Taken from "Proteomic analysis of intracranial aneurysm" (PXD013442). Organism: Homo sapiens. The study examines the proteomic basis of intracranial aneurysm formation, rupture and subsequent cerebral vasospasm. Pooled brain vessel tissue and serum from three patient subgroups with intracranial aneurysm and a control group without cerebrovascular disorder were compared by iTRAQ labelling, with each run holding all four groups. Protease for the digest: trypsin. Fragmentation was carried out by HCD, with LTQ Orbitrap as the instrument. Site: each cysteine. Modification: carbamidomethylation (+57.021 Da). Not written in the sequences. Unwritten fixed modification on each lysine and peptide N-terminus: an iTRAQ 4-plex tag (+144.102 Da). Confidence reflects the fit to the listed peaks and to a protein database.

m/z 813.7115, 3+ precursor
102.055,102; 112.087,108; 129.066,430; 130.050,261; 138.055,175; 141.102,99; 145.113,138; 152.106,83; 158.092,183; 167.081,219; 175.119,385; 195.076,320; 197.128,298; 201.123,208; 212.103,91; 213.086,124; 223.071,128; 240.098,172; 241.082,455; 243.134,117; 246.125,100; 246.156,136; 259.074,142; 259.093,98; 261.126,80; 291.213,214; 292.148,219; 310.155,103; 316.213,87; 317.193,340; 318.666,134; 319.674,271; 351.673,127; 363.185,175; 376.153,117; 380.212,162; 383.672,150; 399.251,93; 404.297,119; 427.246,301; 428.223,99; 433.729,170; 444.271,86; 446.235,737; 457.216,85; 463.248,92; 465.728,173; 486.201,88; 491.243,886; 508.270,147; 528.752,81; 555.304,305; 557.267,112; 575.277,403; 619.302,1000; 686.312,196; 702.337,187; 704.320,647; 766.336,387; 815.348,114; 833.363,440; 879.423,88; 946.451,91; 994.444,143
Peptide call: M[Oxidation]AQQM[Oxidation]LDLEEQLEEEEAAR
Match confidence: high
PTMs: oxidation on M1 and oxidation on M5
Molecular formula: C96[13C]3H163N26[15N]O40S2
Explained intensity: 63%
Cleavages seen: 15 of 18
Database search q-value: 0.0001
Organism: Homo sapiens
Matched peaks: 175.12: y1 | 246.16: y2 | 317.19: y3 | 446.24: y4 | 575.28: y5 | 704.32: y6 | 833.36: y7 | 946.45: y8 | 292.15: b1 | 363.19: b2 | 491.24: b3 | 619.30: b4 | 766.34: b5 | 879.42: b6 | 994.44: b7 | 158.09: y1-NH3 | 428.22: y4-H2O | 557.27: y5-H2O | 686.31: y6-H2O | 815.35: y7-H2O | 528.75: y9-H2O(2+) | 427.25: b3-CH4SO | 555.30: b4-CH4SO | 702.34: b5-CH4SO | 463.25: a3 | 241.08: internal EE-H2O | 243.13: internal LE | 259.09: internal EE | 261.13: internal M[Oxidation]L | 376.15: internal M[Oxidation]LD | 102.06: E immonium | 112.09: R-NH3 immonium